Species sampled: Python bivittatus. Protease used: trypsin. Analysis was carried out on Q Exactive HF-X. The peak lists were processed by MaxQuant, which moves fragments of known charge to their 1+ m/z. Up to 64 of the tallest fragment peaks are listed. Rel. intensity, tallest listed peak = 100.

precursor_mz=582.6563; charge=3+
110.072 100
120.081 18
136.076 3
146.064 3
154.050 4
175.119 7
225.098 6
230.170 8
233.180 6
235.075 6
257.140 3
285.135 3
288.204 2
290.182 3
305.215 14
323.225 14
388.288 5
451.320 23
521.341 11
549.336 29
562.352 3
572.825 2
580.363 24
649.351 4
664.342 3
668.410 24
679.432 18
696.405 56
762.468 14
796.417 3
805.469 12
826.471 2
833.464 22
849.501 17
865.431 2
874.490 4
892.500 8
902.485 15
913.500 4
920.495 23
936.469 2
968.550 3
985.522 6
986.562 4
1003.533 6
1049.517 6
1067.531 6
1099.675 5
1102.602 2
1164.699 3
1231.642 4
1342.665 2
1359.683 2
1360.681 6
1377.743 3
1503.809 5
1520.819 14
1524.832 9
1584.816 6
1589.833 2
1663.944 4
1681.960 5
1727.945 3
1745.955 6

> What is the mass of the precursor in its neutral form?
Result 1744.947 Da; calc: (m/z − 1.00728) × 3.

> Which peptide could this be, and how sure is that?
1. (+304.21)-PFFHSM(+15.99)VEK(+304.21) (confident)

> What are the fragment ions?
110.072 (imm H), 696.405 (b3), 549.336 (b2), 580.363 (y2), 668.410 (a3), 451.320 (y1), 920.495 (b5), 833.464 (b4), 120.081 (imm F), 679.432 (y3), 849.501 (y5-CH4SO), 902.485 (b5-H2O), 762.468 (y4-CH4SO), 305.215 (tag ion), 805.469 (a4), 521.341 (a2), 892.500 (a5), 1067.531 (b6), 1003.533 (b6-CH4SO), 1745.955 (prec), 1049.517 (b6-H2O), 225.098 (internal-HS), 235.075 (internal-SM(+15.99)), 913.500 (y5), 986.562 (y6-CH4SO), 1231.642 (b8-CH4SO), 257.140 (internal-FH-CO), 562.352 (y2-H2O), 285.135 (internal-FH), 664.342 (y8-NH3++), 1102.602 (b7-CH4SO), 826.471 (y4)

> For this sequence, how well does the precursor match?
Theoretical m/z 582.6562; mass error +0.2 ppm.

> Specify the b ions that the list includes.
b2, b3, b4, b5 and b6.